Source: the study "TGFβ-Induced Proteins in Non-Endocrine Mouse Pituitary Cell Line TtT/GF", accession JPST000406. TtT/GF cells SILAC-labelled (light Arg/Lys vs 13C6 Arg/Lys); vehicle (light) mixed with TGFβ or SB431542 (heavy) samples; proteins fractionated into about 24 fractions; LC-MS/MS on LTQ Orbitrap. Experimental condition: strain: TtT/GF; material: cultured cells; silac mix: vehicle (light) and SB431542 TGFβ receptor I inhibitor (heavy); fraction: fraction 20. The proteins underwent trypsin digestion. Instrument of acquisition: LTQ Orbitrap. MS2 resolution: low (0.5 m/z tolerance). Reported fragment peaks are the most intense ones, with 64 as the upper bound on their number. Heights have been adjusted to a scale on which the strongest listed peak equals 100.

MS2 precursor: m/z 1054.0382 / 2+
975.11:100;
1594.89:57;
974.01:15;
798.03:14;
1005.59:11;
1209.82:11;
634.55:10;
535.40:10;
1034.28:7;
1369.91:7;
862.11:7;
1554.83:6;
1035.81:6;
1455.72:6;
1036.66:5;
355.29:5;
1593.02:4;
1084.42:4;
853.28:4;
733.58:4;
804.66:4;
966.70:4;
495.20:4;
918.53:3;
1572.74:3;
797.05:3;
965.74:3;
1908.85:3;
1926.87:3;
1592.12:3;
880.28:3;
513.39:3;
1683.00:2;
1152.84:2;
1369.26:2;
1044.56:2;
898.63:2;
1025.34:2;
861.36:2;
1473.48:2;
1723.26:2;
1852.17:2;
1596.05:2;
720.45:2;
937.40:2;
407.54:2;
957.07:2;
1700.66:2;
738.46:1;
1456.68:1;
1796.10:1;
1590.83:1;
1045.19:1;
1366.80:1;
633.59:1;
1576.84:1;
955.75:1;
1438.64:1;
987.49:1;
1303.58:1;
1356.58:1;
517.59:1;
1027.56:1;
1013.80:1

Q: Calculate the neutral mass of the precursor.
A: Evaluating 2 × (m/z − 1.00728) gives 2106.062 Da.

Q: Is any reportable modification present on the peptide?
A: Yes, namely carbamidomethylation on C8 and a heavy SILAC label on R19.

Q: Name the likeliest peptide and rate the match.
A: GTPEQPQC[Carbamidomethyl]GFSNAVVQILR[Label:13C(6)] [0.99]

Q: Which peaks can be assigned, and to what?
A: 975.11 -> y17^2 | 1594.89 -> y14 | 798.03 -> y14^2 | 1005.59 -> y9 | 1209.82 -> y11 | 634.55 -> y5 | 535.40 -> y4 | 1369.91 -> y12 | 862.11 -> y15^2 | 1554.83 -> b15-H2O | 1455.72 -> b14-H2O | 1084.42 -> b10-H2O | 733.58 -> y6 | 804.66 -> y7 | 495.20 -> b5-H2O | 918.53 -> y8 | 1572.74 -> b15 | 1908.85 -> b18-H2O | 1926.87 -> b18 | 880.28 -> b8-H2O | 513.39 -> b5 | 1683.00 -> b16-H2O | 1152.84 -> y10 | 898.63 -> b8 | 1596.05 -> y14 M+1 | 1303.58 -> b12

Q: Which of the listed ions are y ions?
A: y4, y5, y6, y7, y8, y9, y10, y11, y12, y14, y15 and y17.

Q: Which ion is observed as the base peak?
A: Ion y17^2 is the peak at m/z 975.11: the last 17 residues (PEQPQCGFSNAVVQILR), charge 2+.

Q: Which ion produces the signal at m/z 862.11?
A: m/z 862.11 represents y15^2, namely the last 15 residues (QPQCGFSNAVVQILR), charge 2+.

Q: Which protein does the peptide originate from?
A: Glutaredoxin-related protein 5, mitochondrial (Glrx5, Q80Y14), residues 56 to 74.